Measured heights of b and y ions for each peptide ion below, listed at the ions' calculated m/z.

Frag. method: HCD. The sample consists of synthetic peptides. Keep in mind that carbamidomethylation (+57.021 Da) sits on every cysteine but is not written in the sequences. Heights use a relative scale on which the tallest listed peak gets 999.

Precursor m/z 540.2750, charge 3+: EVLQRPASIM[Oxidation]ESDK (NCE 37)
> 147.113 773 y1
> 229.118 346 b2
> 262.140 636 y2
> 349.172 821 y3
> 369.671 57 y6^2
> 478.214 630 y4
> 497.232 82 y9^2
> 575.282 583 y10^2
> 625.250 718 y5
> 626.362 64 b5
> 639.311 743 y11^2
> 695.853 999 y12^2
> 738.334 87 y6
> 745.388 158 y13^2
> 825.366 190 y7
> 896.403 69 y8
> 993.456 275 y9

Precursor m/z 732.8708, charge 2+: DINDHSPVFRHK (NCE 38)
> 147.113 82 y1
> 229.118 185 b2
> 284.172 127 y2
> 343.161 64 b3
> 440.273 76 y3
> 458.188 100 b4
> 504.280 73 y8^2
> 587.341 161 y4
> 591.289 67 b10^2
> 595.247 183 b5
> 682.279 193 b6
> 783.462 999 y6
> 870.494 618 y7
> 1007.553 188 y8
> 1122.580 84 y9

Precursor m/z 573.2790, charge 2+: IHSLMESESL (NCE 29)
> 110.071 31 imm(H)
> 132.102 487 y1
> 219.134 999 y2
> 251.150 208 b2
> 338.182 136 b3
> 348.177 33 y3
> 356.178 24 b6^2
> 399.694 31 b7^2
> 435.209 31 y4
> 451.266 126 b4
> 464.216 40 b8^2
> 507.732 100 b9^2
> 582.307 261 b5
> 711.349 500 b6
> 798.381 260 b7
> 927.424 538 b8
> 1014.456 275 b9
> 1032.467 14 y9

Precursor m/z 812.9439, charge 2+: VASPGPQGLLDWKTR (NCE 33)
> 171.113 108 b2
> 175.119 67 y1
> 276.167 64 y2
> 404.262 47 y3
> 412.219 5 b5
> 558.812 23 y9^2
> 590.341 324 y4
> 607.338 346 y10^2
> 635.849 256 y11^2
> 637.330 8 b7
> 675.364 40 b13^2
> 684.375 999 y12^2
> 705.368 135 y5
> 727.891 214 y13^2
> 763.410 8 y14^2
> 818.452 188 y6
> 920.520 5 b10
> 931.536 82 y7
> 988.557 344 y8
> 1116.616 69 y9
> 1213.669 138 y10
> 1270.690 149 y11
> 1367.743 122 y12
> 1454.775 17 y13

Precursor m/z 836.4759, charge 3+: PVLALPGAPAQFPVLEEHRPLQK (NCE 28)
> 147.113 5 y1
> 197.128 180 b2
> 310.213 216 b3
> 381.250 574 b4
> 389.738 6 y6^2
> 485.308 34 y4
> 494.334 247 b5
> 518.780 4 y8^2
> 575.322 4 y9^2
> 591.386 15 b6
> 641.409 9 y5
> 673.383 19 y11^2
> 719.445 19 b8
> 746.917 10 y12^2
> 778.468 26 y6
> 810.946 4 y13^2
> 894.991 129 y15^2
> 907.511 18 y7
> 930.510 22 y16^2
> 959.021 50 y17^2
> 1007.547 999 y18^2
> 1015.594 6 b11
> 1036.553 13 y8
> 1064.089 101 y19^2
> 1099.608 51 y20^2
> 1149.637 6 y9
> 1156.150 46 y21^2
> 1162.662 5 b12
> 1205.684 5 y22^2
> 1345.759 66 y11
> 1492.827 19 y12
> 1788.976 4 y15